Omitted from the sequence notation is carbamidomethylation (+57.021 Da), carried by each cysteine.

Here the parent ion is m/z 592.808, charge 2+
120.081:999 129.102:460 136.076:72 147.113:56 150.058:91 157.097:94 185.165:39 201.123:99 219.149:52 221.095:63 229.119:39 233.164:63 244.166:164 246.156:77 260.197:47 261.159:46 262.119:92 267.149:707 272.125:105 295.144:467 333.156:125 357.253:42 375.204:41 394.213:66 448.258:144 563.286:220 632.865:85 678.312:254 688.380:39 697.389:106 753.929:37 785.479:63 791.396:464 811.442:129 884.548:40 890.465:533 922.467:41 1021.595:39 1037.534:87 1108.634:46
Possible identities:
- FFVLDN(deam)GMLK (confident, 99%)
Intensity explained: 72%; Bond coverage: 8 of 9; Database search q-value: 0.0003; Organism: Homo sapiens; Precursor neutral mass: 1183.601 Da
Matched peaks:
ion	m/z
y1	147.113
y2	260.197
y4	448.258
y5	563.286
y6	678.312
y7	791.396
y8	890.465
y9	1037.534
b2	295.144
b3	394.213
y1-H2O	129.102
a2	267.149
int(LD-CO)	201.123
int(LD)	229.119
immonium F	120.081

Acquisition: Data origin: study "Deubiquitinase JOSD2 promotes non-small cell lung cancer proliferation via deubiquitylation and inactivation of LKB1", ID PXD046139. The sample material stems from Homo sapiens. Conditions of this sample: material: cell lysate affinity pull-down. The proteins were cleaved with trypsin. Mass spectrometer Q Exactive Plus, fragmentation HCD.